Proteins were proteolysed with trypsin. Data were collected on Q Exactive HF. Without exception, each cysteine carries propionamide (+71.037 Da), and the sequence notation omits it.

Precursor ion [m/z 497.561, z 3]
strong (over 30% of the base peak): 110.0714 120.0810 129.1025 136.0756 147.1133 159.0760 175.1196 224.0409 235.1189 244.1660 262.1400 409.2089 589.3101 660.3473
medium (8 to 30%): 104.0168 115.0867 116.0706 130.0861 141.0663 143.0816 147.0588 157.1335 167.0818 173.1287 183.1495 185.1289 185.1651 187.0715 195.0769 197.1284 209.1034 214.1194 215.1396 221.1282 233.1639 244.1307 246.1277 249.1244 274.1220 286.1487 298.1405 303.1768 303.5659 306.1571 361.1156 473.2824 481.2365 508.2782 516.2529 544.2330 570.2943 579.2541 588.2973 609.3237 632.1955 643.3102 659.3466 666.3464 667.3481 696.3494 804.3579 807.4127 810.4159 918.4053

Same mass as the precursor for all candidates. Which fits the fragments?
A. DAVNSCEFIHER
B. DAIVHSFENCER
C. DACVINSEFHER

DACVINSEFHER, choice C. Counting the matched b and y ions gives 2 for A, 2 for B and 7 for C.

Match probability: 99%
Assigned peaks:
| m/z | ion |
|---|---|
| 175.1196 | y_1 |
| 588.2973 | y_4 |
| 804.3579 | y_6 |
| 918.4053 | y_7 |
| 516.2529 | y_8^2 |
| 187.0715 | b_2 |
| 361.1156 | b_3 |
| 286.1487 | y_2-18 |
| 159.0760 | a_2 |
| 110.0714 | imm H |
| 120.0810 | imm F |